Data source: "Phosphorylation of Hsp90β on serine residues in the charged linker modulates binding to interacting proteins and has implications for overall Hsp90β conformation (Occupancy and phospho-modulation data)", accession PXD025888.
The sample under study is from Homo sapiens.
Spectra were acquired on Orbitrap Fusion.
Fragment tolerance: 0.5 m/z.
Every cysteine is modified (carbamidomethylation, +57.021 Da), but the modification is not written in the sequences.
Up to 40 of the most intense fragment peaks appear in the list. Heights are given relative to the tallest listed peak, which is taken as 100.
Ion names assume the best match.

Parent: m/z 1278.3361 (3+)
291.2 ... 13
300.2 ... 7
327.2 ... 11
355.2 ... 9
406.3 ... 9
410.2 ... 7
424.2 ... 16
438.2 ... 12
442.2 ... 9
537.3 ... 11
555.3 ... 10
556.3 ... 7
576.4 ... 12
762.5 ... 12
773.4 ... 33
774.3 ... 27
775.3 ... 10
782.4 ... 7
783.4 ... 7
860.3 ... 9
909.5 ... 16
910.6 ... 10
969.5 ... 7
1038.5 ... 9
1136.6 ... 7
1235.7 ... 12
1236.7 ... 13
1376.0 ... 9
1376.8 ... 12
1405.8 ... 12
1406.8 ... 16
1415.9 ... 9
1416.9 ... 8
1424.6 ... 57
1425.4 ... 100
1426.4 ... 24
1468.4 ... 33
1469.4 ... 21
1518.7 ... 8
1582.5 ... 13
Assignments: none made
Top candidate: none found
Neutral mass: 3831.986 Da